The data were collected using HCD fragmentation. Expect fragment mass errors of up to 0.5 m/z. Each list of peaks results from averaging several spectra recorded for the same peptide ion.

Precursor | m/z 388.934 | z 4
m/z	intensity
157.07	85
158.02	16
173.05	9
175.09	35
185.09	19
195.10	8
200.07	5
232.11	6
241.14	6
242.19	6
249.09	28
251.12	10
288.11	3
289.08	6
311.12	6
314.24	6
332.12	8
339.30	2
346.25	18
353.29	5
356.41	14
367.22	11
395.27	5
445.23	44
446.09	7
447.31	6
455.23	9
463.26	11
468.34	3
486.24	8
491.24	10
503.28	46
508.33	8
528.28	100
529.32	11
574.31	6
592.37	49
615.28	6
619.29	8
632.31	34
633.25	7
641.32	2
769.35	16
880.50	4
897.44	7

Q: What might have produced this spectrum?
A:
  FEEHLQHEAQER (very high, 99%)

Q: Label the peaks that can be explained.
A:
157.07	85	y1-H2O
158.02	16	n/a
173.05	9	n/a
175.09	35	y1
185.09	19	n/a
195.10	8	n/a
200.07	5	n/a
232.11	6	n/a
241.14	6	n/a
242.19	6	n/a
249.09	28	a2
251.12	10	n/a
288.11	3	n/a
289.08	6	n/a
311.12	6	n/a
314.24	6	n/a
332.12	8	n/a
339.30	2	n/a
346.25	18	n/a
353.29	5	n/a
356.41	14	n/a
367.22	11	n/a
395.27	5	n/a
445.23	44	n/a
446.09	7	n/a
447.31	6	n/a
455.23	9	n/a
463.26	11	n/a
468.34	3	n/a
486.24	8	y4-NH3
491.24	10	n/a
503.28	46	y4
508.33	8	n/a
528.28	100	n/a
529.32	11	n/a
574.31	6	y9++
592.37	49	n/a
615.28	6	y5-NH3
619.29	8	n/a
632.31	34	y5
633.25	7	y5 isotope
641.32	2	n/a
769.35	16	y6
880.50	4	n/a
897.44	7	y7

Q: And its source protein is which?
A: Universal stress protein UP12 (uspG, P39177), residues 58 to 69.